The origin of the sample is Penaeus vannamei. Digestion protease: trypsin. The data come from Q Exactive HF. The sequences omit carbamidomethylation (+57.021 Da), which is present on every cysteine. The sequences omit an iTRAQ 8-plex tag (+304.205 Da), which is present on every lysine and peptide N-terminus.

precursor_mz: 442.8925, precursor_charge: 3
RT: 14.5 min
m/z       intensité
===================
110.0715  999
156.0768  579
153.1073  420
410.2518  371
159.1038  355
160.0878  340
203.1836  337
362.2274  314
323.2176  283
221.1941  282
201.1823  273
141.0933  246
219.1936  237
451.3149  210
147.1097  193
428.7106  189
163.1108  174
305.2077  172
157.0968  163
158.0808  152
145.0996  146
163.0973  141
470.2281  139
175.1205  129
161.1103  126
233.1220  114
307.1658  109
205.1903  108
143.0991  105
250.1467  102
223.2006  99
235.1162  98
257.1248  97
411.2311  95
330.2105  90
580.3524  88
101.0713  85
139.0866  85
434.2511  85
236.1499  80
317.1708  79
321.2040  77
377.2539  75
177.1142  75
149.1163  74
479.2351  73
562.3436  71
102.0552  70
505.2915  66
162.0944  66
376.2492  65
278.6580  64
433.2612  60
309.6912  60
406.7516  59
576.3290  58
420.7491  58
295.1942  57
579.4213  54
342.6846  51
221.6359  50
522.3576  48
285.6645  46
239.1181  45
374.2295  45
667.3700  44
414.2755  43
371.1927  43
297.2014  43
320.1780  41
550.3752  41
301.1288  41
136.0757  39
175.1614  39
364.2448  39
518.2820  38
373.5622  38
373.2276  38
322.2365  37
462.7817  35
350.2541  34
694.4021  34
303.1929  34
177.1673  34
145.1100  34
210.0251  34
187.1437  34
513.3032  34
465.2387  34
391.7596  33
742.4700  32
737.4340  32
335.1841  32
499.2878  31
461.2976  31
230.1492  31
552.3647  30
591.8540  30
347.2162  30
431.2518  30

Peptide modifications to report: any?
No modifications to list.

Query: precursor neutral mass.
The expression (m/z − 1.00728) × 3 evaluates to 1325.656 Da.

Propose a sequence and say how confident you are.
GHGGAGDTLTH - confident, 99%

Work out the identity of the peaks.
H immonium = 110.0715, y1 = 156.0768, b1 = 362.2274, b7 2+ = 428.7106, intact tag = 305.2077, b8-H2O 2+ = 470.2281, b4 2+ = 307.1658, b2 2+ = 250.1467, y2 = 257.1248, b8 2+ = 479.2351, b3 2+ = 278.6580, b5 2+ = 342.6846, y2-H2O = 239.1181, b6 2+ = 371.1927, b2 = 499.2878

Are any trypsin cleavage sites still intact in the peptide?
None were missed.

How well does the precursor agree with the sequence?
Compared with the calculated m/z (442.8950), the error amounts to -5.6 ppm.

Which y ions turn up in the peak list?
y1 and y2.

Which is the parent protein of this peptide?
Alpha-amylase (A0A076L7X4), residues 324 to 334; it is shared, with other genes numbering 1.